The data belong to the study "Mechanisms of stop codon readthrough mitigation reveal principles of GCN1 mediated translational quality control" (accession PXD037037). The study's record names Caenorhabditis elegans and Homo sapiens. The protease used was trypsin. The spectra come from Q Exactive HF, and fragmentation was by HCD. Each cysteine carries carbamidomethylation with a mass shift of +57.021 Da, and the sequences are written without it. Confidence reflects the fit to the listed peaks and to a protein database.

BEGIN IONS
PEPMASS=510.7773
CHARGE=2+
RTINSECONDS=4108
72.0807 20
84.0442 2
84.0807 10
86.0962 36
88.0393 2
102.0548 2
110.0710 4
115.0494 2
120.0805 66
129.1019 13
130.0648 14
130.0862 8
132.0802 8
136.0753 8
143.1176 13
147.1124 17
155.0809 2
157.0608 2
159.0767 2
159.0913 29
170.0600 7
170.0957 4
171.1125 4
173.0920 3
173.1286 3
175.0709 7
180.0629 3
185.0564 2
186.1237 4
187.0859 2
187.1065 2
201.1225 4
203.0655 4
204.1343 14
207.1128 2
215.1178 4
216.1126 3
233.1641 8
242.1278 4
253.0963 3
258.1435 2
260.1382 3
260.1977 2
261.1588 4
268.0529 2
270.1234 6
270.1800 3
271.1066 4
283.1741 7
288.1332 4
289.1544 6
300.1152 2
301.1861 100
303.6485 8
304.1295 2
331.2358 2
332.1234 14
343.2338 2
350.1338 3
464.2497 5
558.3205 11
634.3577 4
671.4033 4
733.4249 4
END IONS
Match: WTVGLYPGK
ID confidence: very strong
Alternatives: none in contention
Mods: none
Chemical formula: C50H73N11O12
Calculated mass: 1019.5440 Da
Cleavages seen: 6 of 8
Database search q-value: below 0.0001
Protein's organism: Homo sapiens
Observed mass: 1019.540 Da
What each peak is: 147.1124 y1 | 204.1343 y2 | 301.1861 y3 | 464.2497 y4 | 634.3577 y6 | 733.4249 y7 | 288.1332 b2 | 129.1019 y1-H2O | 130.0862 y1-NH3 | 186.1237 y2-H2O | 187.1065 y2-NH3 | 283.1741 y3-H2O | 270.1234 b2-H2O | 260.1382 a2 | 143.1176 int GL-CO | 155.0809 int PG | 171.1125 int GL | 173.1286 int TV-CO | 201.1225 int TV | 258.1435 int TVG | 270.1800 int VGL | 72.0807 immonium V | 84.0807 immonium K-NH3 | 86.0962 immonium L/I | 136.0753 immonium Y | 159.0913 immonium W